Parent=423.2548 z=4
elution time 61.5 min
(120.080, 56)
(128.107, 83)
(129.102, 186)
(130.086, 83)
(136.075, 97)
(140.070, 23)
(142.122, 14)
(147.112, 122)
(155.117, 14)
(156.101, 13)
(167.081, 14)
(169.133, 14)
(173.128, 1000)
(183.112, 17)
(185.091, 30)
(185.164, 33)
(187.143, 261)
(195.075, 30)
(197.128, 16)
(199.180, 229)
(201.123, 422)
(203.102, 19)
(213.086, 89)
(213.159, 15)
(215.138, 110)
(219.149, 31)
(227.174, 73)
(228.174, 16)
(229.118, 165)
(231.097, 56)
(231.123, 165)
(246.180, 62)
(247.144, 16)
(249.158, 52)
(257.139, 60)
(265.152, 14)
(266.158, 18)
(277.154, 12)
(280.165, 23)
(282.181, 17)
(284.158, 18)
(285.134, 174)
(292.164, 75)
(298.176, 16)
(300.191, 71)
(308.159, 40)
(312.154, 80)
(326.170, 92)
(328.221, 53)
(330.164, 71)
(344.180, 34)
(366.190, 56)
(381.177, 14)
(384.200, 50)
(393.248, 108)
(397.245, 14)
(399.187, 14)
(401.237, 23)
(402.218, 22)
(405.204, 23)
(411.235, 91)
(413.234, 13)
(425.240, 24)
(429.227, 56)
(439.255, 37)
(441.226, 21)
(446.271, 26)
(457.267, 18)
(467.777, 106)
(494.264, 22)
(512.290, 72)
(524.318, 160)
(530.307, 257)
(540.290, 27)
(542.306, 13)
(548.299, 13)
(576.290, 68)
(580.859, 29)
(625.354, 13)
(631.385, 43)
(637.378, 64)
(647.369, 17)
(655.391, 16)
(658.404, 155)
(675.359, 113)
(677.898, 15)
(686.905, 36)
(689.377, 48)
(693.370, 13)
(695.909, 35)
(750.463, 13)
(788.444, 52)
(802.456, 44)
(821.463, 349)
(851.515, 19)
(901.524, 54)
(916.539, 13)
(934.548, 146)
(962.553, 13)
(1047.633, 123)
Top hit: SIVETILIYKHFVK (confidence 99%)
Modified residues: none | Calculated monoisotopic mass: 1688.9865 Da | Precursor mass error: +2.1 ppm | Matched intensity: 79% | From protein: mitogen-activated protein kinase kinase kinase (MAP3K5, A0A8C0M897) | Protein positions: 505-518 | Observed mass: 1688.990 Da | Order taken from the database: S1-I2, T5-I6
Marked peaks:
m/z 173.128: a2
m/z 201.123: b2
m/z 821.463: y6
m/z 187.143: int TI-CO
m/z 530.307: y4
m/z 199.180: int IL-CO
m/z 129.102: y1-H2O
m/z 285.134: int HF
m/z 229.118: int VE
m/z 524.318: y8++
m/z 658.404: y5
m/z 934.548: y7
m/z 1047.633: y8
m/z 147.112: y1
m/z 215.138: int TI
m/z 393.248: y3
m/z 467.777: y7++
m/z 136.075: imm(Y)
m/z 326.170: int ETI-H2O
m/z 411.235: y6++
m/z 213.086: int ET-H2O
m/z 130.086: y1-NH3
m/z 312.154: int VET-H2O
m/z 292.164: int YK
m/z 227.174: int IL
m/z 300.191: b3
m/z 330.164: int VET
m/z 576.290: int YKHF
m/z 246.180: y2
m/z 257.139: int HF-CO
m/z 120.080: imm(F)
m/z 231.097: int ET
m/z 328.221: int TIL
m/z 249.158: int IY-CO
m/z 384.200: int HFV
m/z 631.385: y10++
m/z 686.905: y11-H2O++
m/z 695.909: y11++
m/z 344.180: int ETI
m/z 185.164: int IV-CO
m/z 219.149: int FV-CO
m/z 203.102: int ET-CO
m/z 851.515: b8-H2O
m/z 457.267: int ETIL
m/z 183.112: b2-H2O
m/z 282.181: b3-H2O
m/z 247.144: int FV
m/z 197.128: y3++
m/z 213.159: int IV
m/z 542.306: int IYKH
m/z 625.354: b6-H2O
m/z 277.154: int IY

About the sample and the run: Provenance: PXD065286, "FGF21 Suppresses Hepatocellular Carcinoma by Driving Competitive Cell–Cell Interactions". Sample: Canis lupus familiaris. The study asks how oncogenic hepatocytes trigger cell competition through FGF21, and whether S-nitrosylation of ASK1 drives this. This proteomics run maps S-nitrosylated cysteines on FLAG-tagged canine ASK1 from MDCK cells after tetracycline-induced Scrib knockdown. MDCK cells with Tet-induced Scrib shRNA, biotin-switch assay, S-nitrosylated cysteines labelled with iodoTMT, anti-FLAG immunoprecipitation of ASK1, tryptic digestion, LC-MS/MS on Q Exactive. Experimental condition: strain: MDCK; material: cells; genotype: FLAG-tagged ASK1 stable expression with tetracycline-inducible Scrib shRNA; extract: biotin switch, anti-FLAG immunoprecipitation of ASK1, trypsin digest. Cleavage enzyme: trypsin. Which instrument? Q Exactive.